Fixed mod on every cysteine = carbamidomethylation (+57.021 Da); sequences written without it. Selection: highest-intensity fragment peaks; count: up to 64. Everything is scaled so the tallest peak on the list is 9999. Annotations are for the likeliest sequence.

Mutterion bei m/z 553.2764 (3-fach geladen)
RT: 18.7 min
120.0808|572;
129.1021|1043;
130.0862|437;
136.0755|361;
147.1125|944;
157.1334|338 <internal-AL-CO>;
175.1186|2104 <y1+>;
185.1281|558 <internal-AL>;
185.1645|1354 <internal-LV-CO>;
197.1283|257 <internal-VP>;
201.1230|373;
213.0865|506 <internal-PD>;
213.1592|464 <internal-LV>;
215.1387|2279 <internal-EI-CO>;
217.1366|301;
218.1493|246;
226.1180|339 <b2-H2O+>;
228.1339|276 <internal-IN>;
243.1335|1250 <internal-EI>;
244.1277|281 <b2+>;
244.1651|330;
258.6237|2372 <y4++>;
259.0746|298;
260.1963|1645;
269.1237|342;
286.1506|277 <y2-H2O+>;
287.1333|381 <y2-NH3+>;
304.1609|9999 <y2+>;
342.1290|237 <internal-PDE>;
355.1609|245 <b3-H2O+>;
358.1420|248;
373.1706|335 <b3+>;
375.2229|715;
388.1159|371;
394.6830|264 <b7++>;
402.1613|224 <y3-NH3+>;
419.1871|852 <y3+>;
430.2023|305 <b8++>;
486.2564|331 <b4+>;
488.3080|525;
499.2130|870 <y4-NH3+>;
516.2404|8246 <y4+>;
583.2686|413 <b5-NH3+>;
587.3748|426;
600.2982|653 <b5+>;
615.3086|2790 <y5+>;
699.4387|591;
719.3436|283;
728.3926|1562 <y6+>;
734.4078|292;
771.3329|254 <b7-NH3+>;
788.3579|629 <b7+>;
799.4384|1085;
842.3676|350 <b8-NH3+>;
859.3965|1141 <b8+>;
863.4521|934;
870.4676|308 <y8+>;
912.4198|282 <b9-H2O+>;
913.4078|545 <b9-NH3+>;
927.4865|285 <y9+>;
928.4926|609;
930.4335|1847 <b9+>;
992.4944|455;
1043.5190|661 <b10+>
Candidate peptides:
  DKEINMGAALVPDER (0.98)
Modified residues: none; Molecular formula: C69H116N20O25S; Calculated monoisotopic mass: 1656.8141 Da; Intensity explained: 78%; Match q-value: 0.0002; Protein: GTP-dependent nucleic acid-binding protein EngD (COPRO5265_1291, B5Y9Z6); Location: 29-43; Observed mass: 1656.807 Da; Order not fixed by the main ion series: D1-K2

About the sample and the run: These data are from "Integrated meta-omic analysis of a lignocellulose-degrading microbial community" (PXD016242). The sample was digested using trypsin. The fragmentation method was HCD, and the measurements were made on Q Exactive.